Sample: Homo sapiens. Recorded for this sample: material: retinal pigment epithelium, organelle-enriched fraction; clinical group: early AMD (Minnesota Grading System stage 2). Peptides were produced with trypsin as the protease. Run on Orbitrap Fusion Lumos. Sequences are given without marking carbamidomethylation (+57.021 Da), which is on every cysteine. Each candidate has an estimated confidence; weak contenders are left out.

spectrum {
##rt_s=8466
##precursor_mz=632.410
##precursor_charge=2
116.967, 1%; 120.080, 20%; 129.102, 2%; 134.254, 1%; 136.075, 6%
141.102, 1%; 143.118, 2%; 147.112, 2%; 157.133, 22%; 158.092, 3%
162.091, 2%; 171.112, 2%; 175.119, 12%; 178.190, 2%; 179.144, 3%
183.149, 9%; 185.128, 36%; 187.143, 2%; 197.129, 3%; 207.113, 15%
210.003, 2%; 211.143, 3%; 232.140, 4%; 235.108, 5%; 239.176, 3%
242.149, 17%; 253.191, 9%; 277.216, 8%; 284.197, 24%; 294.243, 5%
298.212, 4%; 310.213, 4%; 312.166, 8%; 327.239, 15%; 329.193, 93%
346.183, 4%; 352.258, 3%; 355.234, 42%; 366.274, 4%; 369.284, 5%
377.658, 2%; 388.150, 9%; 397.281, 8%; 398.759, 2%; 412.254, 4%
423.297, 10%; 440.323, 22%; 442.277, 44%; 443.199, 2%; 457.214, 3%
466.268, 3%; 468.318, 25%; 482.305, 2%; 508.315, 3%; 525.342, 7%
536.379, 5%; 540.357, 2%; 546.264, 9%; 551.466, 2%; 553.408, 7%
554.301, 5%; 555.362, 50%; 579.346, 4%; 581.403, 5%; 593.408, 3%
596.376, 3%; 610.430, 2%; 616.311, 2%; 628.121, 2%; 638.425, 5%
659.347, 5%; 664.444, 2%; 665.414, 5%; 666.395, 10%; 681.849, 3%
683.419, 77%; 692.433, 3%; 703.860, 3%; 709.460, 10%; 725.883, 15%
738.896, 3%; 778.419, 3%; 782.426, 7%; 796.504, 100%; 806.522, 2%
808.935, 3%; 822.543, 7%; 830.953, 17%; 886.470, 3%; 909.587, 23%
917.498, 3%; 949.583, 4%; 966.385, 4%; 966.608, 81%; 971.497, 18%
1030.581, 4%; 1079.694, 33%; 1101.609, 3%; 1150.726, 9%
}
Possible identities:
* LALGLLQLLPGR: secure
Modifications: none
Explained intensity: 73%
From protein: G-protein coupled receptor 143 (GPR143, P51810)
Residues: 41-52
Species: Homo sapiens
Observed mass: 1262.805 Da
Order not fixed by the main ion series: none
Labelled peaks: {"143.118": "LG-CO internal", "157.133": "a2", "158.092": "y1-NH3", "171.112": "LG internal", "175.119": "y1", "183.149": "LP-CO internal", "185.128": "b2", "211.143": "LP internal", "232.140": "y2", "242.149": "LQ internal", "284.197": "LGL internal", "298.212": "b3", "312.166": "y3-NH3", "327.239": "a4", "329.193": "y3", "355.234": "b4", "397.281": "LGLL internal", "398.759": "y7++", "412.254": "GLLQ internal", "440.323": "a5", "442.277": "y4", "468.318": "b5", "553.408": "a6", "555.362": "y5", "581.403": "b6", "666.395": "y6-NH3", "683.419": "y6", "692.433": "b7-NH3", "709.460": "b7", "796.504": "y7", "822.543": "b8", "909.587": "y8", "949.583": "y9-NH3", "966.608": "y9", "1079.694": "y10", "1150.726": "y11"}